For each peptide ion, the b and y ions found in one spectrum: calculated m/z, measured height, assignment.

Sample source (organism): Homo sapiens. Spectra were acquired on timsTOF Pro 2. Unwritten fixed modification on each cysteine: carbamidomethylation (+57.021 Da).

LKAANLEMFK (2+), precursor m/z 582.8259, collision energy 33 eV
1051.5604; 23 y(9)
923.4655; 100 y(8)
852.4284; 46 y(7)
740.4301; 18 b(7)
667.3484; 60 y(5)
554.2643; 44 y(4)
425.2217; 84 y(3)
294.1812; 37 y(2)

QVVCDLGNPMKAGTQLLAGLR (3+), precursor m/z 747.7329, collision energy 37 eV
1355.7827; 29 y(13)
1258.7300; 13 y(12)
1127.6896; 47 y(11)
1057.0664; 91 y(20)++
1007.5322; 80 y(19)++
999.5945; 61 y(10)
957.9980; 95 y(18)++
948.9871; 39 b(18)++
928.5574; 76 y(9)
886.4088; 34 b(8)
877.9827; 49 y(17)++
871.5359; 42 y(8)
820.4692; 37 y(16)++
770.4883; 49 y(7)
763.9272; 13 y(15)++
736.3552; 33 b(14)++
735.4165; 49 y(14)++
715.3444; 53 b(6)
678.3950; 71 y(13)++
642.4297; 58 y(6)
629.8687; 58 y(12)++
602.2603; 25 b(5)
564.3484; 81 y(11)++
529.3456; 61 y(5)
487.2333; 13 b(4)
436.2716; 100 y(8)++
416.2616; 32 y(4)
345.2245; 73 y(3)
288.2030; 57 y(2)

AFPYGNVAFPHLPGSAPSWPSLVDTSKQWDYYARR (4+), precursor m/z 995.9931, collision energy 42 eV
1507.7490; 12 y(26)++
1390.6932; 59 y(24)++
1334.1511; 64 y(23)++
1305.1448; 14 b(25)++
1178.0795; 58 y(19)++
1147.5732; 31 b(22)++
1047.5153; 100 b(20)++
998.9888; 45 b(19)++
992.9974; 15 y(16)++
944.4710; 30 y(15)++
905.9492; 65 b(18)++
900.9550; 26 y(14)++
820.3988; 31 b(8)
749.3617; 24 b(7)
728.3839; 52 y(5)
219.1128; 29 b(2)

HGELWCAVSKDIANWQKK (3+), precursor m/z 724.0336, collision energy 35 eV
1217.6637; 26 y(10)
1017.0173; 58 y(17)++
1002.5367; 80 y(8)
953.4298; 78 b(8)
923.9853; 20 y(15)++
887.5098; 20 y(7)
854.3614; 84 b(7)
783.3243; 42 b(6)
703.3886; 22 y(5)
642.2955; 100 b(11)++
623.2936; 24 b(5)
609.3355; 94 y(10)++
437.2143; 26 b(4)
275.2078; 66 y(2)

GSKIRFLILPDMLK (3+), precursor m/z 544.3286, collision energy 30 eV
1371.7817; 29 b(12)
1240.7412; 59 b(11)
1028.6615; 57 b(9)
915.5775; 39 b(8)
829.4852; 78 y(7)
802.4934; 68 b(7)
743.9625; 100 y(12)++
716.4011; 70 y(6)
679.9150; 32 y(11)++
623.3730; 12 y(10)++
603.3171; 89 y(5)
542.3409; 30 b(5)
514.8344; 32 b(9)++
506.2643; 29 y(4)
458.2924; 74 b(8)++
401.7503; 63 b(7)++
391.2374; 77 y(3)
271.6741; 88 b(5)++

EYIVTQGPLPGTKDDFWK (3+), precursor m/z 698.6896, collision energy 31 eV
1360.6896; 45 y(12)
1093.5312; 84 y(9)
901.4778; 30 y(16)++
844.9358; 64 y(15)++
838.4094; 57 y(6)
795.4016; 48 y(14)++
744.8777; 13 y(13)++
680.8484; 100 y(12)++
547.2693; 87 y(9)++
505.2657; 28 b(4)
480.2605; 13 y(3)
406.1973; 30 b(3)
293.1132; 64 b(2)

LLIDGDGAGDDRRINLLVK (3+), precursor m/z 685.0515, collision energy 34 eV
1011.6786; 26 y(8)
970.5316; 81 y(18)++
927.4418; 28 b(10)
913.9896; 100 y(17)++
857.4476; 68 y(16)++
799.9341; 27 y(15)++
771.4233; 64 y(14)++
734.3812; 40 b(14)++
713.9099; 49 y(13)++
685.3992; 12 y(12)++
563.8564; 22 y(9)++
506.3429; 30 y(8)++
359.2653; 52 y(3)

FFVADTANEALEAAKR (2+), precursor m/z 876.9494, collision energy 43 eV
1458.7546; 53 y(14)
1359.6863; 46 y(13)
1288.6492; 19 y(12)
1173.6222; 44 y(11)
1072.5746; 41 y(10)
1066.4840; 59 b(10)
1001.5374; 17 y(9)
995.4469; 73 b(9)
887.4945; 17 y(8)
758.4519; 69 y(7)
752.3614; 17 b(7)
687.4148; 56 y(6)
681.3243; 69 b(6)
580.2766; 20 b(5)
574.3307; 39 y(5)
465.2496; 64 b(4)
394.2125; 100 b(3)
374.2510; 75 y(3)
295.1441; 93 b(2)

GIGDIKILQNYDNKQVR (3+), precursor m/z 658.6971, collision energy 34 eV
1518.8387; 25 y(12)
1390.7438; 9 y(11)
1277.6597; 9 y(10)
1164.5756; 41 y(9)
1052.6099; 38 b(10)
1036.5171; 21 y(8)
959.0312; 33 y(16)++
938.5670; 9 b(9)
922.4741; 49 y(7)
902.4892; 57 y(15)++
900.4861; 21 b(16)++
873.9785; 9 y(14)++
816.4650; 48 y(13)++
810.5084; 24 b(8)
759.9230; 9 y(12)++
759.4108; 38 y(6)
697.4243; 57 b(7)
695.8755; 54 y(11)++
644.3839; 100 y(5)
639.3335; 92 y(10)++
582.7914; 41 y(9)++
530.3409; 61 y(4)
526.8086; 21 b(10)++
518.7621; 18 y(8)++
461.7407; 26 y(7)++
456.2453; 29 b(5)
402.2459; 34 y(3)
343.1612; 50 b(4)
322.6956; 46 y(5)++
274.1874; 10 y(2)
228.1343; 25 b(3)

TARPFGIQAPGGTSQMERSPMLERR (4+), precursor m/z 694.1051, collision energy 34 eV
943.4705; 13 b(18)++
942.5156; 38 b(9)
916.4487; 100 y(16)++
871.4785; 33 b(8)
839.4116; 63 y(14)++
743.4199; 29 b(7)
630.3358; 13 b(6)
577.3093; 43 b(12)++
573.3143; 34 b(5)
471.7614; 69 b(9)++
436.2429; 72 b(8)++
372.2136; 63 b(7)++